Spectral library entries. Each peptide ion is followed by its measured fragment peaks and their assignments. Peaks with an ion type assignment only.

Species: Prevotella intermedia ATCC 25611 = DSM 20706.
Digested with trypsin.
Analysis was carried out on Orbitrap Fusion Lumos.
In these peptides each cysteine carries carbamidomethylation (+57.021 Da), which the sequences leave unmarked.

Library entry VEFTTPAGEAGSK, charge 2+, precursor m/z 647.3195
120.080	150 imm F
129.102	491 y1-H2O
130.086	49 y1-NH3
147.113	88 y1
201.123	387 a2
221.128	39 int. FT-CO
226.118	31 int. PAG
229.118	547 b2
231.112	58 int. FT-H2O
234.145	49 y2
249.123	84 int. FT
350.169	29 y8-NH3 2+
358.683	74 y8 2+
362.203	118 y4
376.186	60 b3
400.201	80 y9-H2O 2+
426.197	30 int. PAGEA
459.223	52 b4-H2O
548.267	127 y6
560.271	63 b5-H2O
619.304	65 y7
698.347	52 y8-H2O
716.357	999 y8
817.404	276 y9
918.451	274 y10
1065.520	342 y11
1194.569	33 y12
Confidence: almost certain, 99%

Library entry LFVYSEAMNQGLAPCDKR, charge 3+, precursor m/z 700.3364
120.081	453 imm F
136.076	280 imm Y
175.119	275 y1
233.165	999 a2
261.160	963 b2
270.108	145 int. SEA-H2O
288.119	110 int. SEA
303.214	454 y2
360.228	148 b3
645.310	101 y11 2+
675.324	747 y5
680.827	162 y12 2+
745.349	82 y13 2+
745.849	97 y13 2+ M+1
746.361	517 y6
788.864	219 y14 2+
789.365	356 y14 2+ M+1
859.445	97 y7
861.888	110 y15-NH3 2+
870.396	275 y15 2+
870.897	442 y15 2+ M+1
916.466	474 y8
919.929	208 y16 2+
920.431	301 y16 2+ M+1
1044.523	134 y9
1158.568	258 y10
1289.606	126 y11
Confidence: almost certain, 99%

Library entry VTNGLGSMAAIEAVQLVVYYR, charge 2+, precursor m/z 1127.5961
172.072	80 int. NG
175.119	220 y1
216.098	70 int. TN
258.145	71 int. LGS
273.119	113 int. TNG
285.156	176 int. NGL
338.184	139 y2
372.189	166 b4
440.287	72 int. VQLV
467.262	90 b5-H2O
501.247	232 y3
600.316	330 y4
699.384	139 y5
742.360	116 b8-H2O
812.467	222 y6
940.526	336 y7
1039.594	289 y8
1110.631	567 y9
1239.674	999 y10
1352.756	900 y11
1423.795	808 y12
1494.831	816 y13
1625.869	311 y14
1712.903	220 y15
1769.925	709 y16
Confidence: almost certain, 99%

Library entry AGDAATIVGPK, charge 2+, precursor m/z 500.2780
84.080	484 imm K-NH3
86.096	459 imm L/I
101.071	138 a2
129.066	329 b2
129.102	791 y1-H2O
130.086	146 y1-NH3
147.113	277 y1
155.081	71 int. GP
159.076	442 int. DA-CO
173.055	107 int. GD
187.071	179 int. DA
187.144	228 int. TI-CO
197.128	74 int. TI-H2O
215.139	113 int. TI
216.098	318 a3
244.093	165 b3
244.165	87 y2
287.135	103 a4
301.187	271 y3
315.130	74 b4
400.256	205 y4
513.340	169 y5
614.388	514 y6
685.425	999 y7
756.393	75 b9
756.464	199 y8
871.491	220 y9
928.510	164 y10
Confidence: almost certain, 99%

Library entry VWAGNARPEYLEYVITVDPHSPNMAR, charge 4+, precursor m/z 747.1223
136.075	325 imm Y
159.091	141 imm W
175.119	67 y1
215.139	67 int. IT
227.102	104 int. PE
235.119	194 int. PH
258.160	327 a2
286.155	359 b2
406.695	115 y7 2+
446.216	147 y8-H2O 2+
455.222	628 y8 2+
588.292	279 y5
612.794	154 y11 2+
657.317	62 y6-H2O
669.337	166 y12 2+
675.325	401 y6
693.847	65 b12 2+
718.867	57 y13 2+
812.382	96 y7
900.779	196 y24 3+
909.437	999 y8
1024.464	279 y9
1123.532	158 y10
1224.582	289 y11
1257.645	57 b11
1337.663	151 y12
1386.682	108 b12
Confidence: almost certain, 99%